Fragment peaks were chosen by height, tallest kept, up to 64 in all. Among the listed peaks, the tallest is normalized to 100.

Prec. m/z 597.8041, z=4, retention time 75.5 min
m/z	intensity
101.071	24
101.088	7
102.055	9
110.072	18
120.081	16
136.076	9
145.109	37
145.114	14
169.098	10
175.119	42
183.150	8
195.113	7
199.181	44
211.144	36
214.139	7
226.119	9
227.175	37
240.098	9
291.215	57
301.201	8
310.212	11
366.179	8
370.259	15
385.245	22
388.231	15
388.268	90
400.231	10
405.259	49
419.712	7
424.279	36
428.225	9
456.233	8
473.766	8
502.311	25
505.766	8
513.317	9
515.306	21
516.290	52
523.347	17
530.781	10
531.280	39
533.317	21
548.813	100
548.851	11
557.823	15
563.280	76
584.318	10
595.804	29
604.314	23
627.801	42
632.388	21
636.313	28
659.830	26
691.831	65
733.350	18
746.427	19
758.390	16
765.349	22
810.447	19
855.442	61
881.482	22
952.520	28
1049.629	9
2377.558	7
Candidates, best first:
1. (itraq4)-M(ox)SMK(itraq4)EVDEQM(ox)LNVQNK(itraq4), probability 0.60
2. (itraq4)-MSM(ox)K(itraq4)EVDEQM(ox)LNVQNK(itraq4), probability 0.35
Measured neutral mass: 2387.187 Da
Matched peaks for the first candidate: Q immonium = 101.07 | E immonium = 102.06 | tag ion = 145.11 | y1 = 291.22 | y2-NH3 = 388.23 | y2 = 405.26 | b5++ = 456.23 | b6++ = 505.77 | y3-H2O = 515.31 | y3-NH3 = 516.29 | y3 = 533.32 | b7++ = 563.28 | b8++ = 627.80 | y4 = 632.39 | b9++ = 691.83 | y5 = 746.43 | b10++ = 765.35

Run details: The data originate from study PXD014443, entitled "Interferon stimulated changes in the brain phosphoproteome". The specimen is from Mus musculus. Sample conditions: material: primary astrocytes; extract: singly phosphorylated peptides; fraction: 2. The protease here was trypsin. The measurements were made on Q Exactive.